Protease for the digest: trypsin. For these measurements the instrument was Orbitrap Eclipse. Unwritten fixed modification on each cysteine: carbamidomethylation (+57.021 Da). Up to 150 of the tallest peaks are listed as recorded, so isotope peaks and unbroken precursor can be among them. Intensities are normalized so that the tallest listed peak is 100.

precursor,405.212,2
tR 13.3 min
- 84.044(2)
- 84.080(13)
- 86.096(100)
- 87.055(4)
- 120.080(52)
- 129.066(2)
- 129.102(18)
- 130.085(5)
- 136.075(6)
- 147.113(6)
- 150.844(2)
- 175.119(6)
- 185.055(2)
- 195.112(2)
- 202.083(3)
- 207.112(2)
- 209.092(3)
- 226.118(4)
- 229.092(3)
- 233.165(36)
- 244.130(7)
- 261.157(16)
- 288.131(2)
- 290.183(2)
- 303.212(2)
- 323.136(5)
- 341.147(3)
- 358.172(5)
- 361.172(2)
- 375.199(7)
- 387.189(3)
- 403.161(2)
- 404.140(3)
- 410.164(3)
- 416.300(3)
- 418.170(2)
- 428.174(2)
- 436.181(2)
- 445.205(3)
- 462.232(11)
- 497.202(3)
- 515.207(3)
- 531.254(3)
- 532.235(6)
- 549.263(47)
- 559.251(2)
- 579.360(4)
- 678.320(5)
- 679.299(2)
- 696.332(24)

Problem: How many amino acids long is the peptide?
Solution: 7 amino acid residues.

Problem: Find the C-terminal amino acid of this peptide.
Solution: K (lysine).

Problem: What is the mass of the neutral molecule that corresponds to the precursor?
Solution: (m/z − 1.00728) × 2 = 808.409 Da.

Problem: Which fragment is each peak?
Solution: 147.11 y(1), 375.20 y(3), 462.23 y(4), 696.33 y(6), 261.16 b(2), 549.26 b(5), 129.10 y(1)-H2O, 130.09 y(1)-NH3, 244.13 y(2)-NH3, 358.17 y(3)-NH3, 445.21 y(4)-NH3, 678.32 y(6)-H2O, 679.30 y(6)-NH3, 531.25 b(5)-H2O, 532.24 b(5)-NH3, 233.17 a(2), 202.08 internal SN, 229.09 internal NN, 436.18 internal FSSN, 84.08 imm(K-NH3), 86.10 imm(L/I), 87.06 imm(N), 120.08 imm(F)

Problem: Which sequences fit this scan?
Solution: IFSSNNK [very high]